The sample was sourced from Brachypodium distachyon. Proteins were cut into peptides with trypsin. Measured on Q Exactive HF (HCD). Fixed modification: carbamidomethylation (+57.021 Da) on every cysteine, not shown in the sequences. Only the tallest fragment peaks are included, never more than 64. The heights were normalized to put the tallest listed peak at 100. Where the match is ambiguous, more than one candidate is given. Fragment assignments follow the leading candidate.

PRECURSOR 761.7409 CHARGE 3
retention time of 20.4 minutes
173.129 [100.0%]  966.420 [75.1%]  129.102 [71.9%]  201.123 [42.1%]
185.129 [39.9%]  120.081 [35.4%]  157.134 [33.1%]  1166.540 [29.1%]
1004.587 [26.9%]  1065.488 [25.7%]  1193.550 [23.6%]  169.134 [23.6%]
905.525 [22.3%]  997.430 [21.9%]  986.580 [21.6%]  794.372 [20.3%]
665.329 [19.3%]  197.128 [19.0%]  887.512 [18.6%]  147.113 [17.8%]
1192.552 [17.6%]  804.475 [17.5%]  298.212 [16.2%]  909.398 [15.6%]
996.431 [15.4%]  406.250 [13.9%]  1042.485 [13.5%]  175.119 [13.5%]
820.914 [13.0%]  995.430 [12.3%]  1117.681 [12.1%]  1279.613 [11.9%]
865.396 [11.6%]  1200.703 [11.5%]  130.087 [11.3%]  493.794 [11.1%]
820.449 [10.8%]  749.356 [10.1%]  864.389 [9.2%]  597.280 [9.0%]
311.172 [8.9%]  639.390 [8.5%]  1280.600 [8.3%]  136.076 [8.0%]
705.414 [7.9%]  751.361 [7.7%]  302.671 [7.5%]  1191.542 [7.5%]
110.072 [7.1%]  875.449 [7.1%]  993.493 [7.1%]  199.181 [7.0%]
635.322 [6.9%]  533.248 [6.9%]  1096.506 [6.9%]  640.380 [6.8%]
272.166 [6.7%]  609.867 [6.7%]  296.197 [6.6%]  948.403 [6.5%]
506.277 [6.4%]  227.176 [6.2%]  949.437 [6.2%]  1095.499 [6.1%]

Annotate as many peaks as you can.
{"173.129": "int(VT-CO)", "966.420": "y9", "129.102": "y1-H2O", "201.123": "int(VT)", "185.129": "b2", "157.134": "a2", "1166.540": "y11", "1004.587": "b11", "1065.488": "y10", "905.525": "b10", "986.580": "b11-H2O", "794.372": "y7", "665.329": "y6", "887.512": "b10-H2O", "147.113": "y1", "804.475": "b9", "298.212": "b3", "909.398": "y8", "406.250": "y3", "1117.681": "b12", "1279.613": "y12", "1200.703": "b13-H2O", "130.087": "y1-NH3", "493.794": "b11-H2O++", "705.414": "b8", "110.072": "imm H", "993.493": "y20++", "199.181": "int(LL-CO)", "533.248": "y10++", "609.867": "b13++", "948.403": "y9-H2O", "227.176": "int(LL)"}

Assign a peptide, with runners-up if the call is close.
ALLAAGHAVTVLTVGDEGSDKMK
Assignment confidence: near certain